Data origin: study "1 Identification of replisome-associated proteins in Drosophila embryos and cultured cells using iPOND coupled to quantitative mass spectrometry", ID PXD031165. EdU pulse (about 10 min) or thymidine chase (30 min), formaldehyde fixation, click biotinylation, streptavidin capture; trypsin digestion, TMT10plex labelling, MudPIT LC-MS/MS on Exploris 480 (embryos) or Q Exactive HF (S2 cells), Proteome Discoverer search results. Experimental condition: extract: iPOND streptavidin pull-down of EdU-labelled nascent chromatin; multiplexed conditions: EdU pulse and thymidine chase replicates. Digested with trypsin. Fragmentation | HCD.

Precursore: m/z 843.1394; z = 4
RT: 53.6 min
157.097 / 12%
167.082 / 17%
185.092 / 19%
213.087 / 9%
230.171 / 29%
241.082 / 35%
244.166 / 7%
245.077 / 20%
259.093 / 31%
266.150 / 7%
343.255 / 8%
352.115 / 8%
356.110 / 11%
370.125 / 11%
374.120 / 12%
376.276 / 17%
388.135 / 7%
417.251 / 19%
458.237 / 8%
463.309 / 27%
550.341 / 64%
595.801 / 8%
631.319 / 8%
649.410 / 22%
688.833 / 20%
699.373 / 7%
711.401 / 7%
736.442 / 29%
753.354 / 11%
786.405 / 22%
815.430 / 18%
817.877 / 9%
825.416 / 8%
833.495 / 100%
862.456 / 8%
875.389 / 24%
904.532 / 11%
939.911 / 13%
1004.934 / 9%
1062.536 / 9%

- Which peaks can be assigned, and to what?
  y1 +K[+229.1629] 376.276 | y2 +S 463.309 | y3 +S 550.341 | y4 +V 649.410 | y5 +S 736.442 | y6 +P 833.495 | y6++ 417.251 | y7 +A 904.532 | b5 862.456 | b7 +AE 1062.536 | b8++ +Q 595.801 | b9++ +A 631.319 | b10++ +D 688.833 | b11++ +E 753.354 | b12++ +E 817.877 | b13++ +D 875.389 | b14++ +E 939.911 | internal-PS-CO 157.097 | internal-PS-H2O 167.082 | internal-PS 185.092 | internal-EE-H2O 241.082 | internal-ED 245.077 | internal-EE 259.093 | internal-DEE-H2O 356.110 | internal-EEE-H2O 370.125 | internal-DEE 374.120 | internal-EEE 388.135 | tag ion 230.171

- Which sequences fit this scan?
  IK[+229.1629]M[+15.9949]EDAEQADEEDEEEEEAAPSVSSK[+229.1629]
Reliability: 99%

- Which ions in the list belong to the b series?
  b5, b7, b8, b9, b10, b11, b12, b13 and b14.